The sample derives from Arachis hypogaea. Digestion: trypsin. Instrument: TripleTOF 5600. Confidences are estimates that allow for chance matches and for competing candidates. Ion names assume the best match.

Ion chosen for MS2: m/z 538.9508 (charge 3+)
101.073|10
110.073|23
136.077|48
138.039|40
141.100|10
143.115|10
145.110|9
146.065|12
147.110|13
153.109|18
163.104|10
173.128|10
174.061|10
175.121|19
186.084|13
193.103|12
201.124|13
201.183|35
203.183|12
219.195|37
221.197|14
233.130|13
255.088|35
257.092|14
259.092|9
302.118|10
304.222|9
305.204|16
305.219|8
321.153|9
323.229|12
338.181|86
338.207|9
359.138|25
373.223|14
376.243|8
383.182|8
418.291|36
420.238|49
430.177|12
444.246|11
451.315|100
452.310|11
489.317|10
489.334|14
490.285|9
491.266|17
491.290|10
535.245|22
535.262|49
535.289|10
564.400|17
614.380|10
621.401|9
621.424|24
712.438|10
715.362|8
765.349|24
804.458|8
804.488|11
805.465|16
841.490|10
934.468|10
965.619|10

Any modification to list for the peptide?
Yes, it bears acetylation on the N-terminus and an iTRAQ 8-plex tag on K13.

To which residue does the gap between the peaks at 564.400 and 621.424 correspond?
That is a gap of 57.024, so it matches glycine (G) (residue mass 57.021).

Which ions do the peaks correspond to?
immonium Q = 101.073, immonium Y = 136.077, a1 = 146.065, b1 = 174.061, b2 = 302.118, b3 = 359.138, b4 = 430.177, y1 = 451.315, y2 = 564.400, y3 = 621.424

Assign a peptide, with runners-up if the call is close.
(+42.01)-MQGASSGIGYGLK(+304.21) [0.99]

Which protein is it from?
EIPR1-like beta-propeller domain-containing protein (Ahy_A01g002730, A0A445ERI0), residues 1 to 13 (not unique: other genes encoding it, 1).